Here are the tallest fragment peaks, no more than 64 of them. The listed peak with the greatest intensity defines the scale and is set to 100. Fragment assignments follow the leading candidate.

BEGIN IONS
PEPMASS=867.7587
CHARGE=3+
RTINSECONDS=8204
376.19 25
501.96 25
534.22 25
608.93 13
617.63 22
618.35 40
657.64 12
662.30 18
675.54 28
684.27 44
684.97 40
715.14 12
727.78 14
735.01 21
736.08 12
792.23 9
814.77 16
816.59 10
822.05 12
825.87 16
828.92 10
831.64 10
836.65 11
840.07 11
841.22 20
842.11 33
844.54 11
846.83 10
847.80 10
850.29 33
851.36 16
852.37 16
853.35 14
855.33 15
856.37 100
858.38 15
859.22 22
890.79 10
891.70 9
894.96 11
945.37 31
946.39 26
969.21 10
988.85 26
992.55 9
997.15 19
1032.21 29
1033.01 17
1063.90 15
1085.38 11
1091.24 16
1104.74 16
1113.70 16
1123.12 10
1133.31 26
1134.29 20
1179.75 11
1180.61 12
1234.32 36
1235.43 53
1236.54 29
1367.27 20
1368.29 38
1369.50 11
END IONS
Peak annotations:
- y1 +K(+229.16), 376.19
- y3 +GT, 534.22
- y4 +Q, 662.30
- y6 +FC(+57.02), 969.21
- y10++, 684.27
- y11++ +T, 735.01
- y13++ +GM, 828.92
- y16++ +PVM, 992.55
- b4, 715.14
- b6 +VM, 945.37
- b8 +GM, 1133.31
- b9 +T, 1234.32
- b9++, 617.63
- b18++, 1113.70
- b9-H2O++, 608.93
- b8 isotope, 1134.29
Putative peptide: (+229.16)-LQM(+15.99)PVMGMTPADDFC(+57.02)QGTK(+229.16) - 0.98
Modifications: a TMT 6/10/11-plex tag on the N-terminus, oxidation on M3, carbamidomethylation on C15 and a TMT 6/10/11-plex tag on K19 | Chemical formula: C105[13C]8H183N25[15N]2O34S4 | Calculated monoisotopic mass: 2600.2513 Da | Mass error: +1.2 ppm | Protein's organism: Mus musculus | Stretches of unproven order: L1-M3, V5-M6, G7-M8, P10-D13, F14-C15, G17-T18

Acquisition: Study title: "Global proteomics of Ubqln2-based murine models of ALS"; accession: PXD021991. Species in the dataset: Homo sapiens and Mus musculus. The sample: material: hippocampus; tmt channels: Ubqln2 knockout and wild type littermates mixed; method: TMT10-plex SPS-MS3, Orbitrap Fusion; fraction: 8. The protein sample was treated with trypsin for digestion. Fragmentation = CID. Fragment tolerance: 0.5 m/z.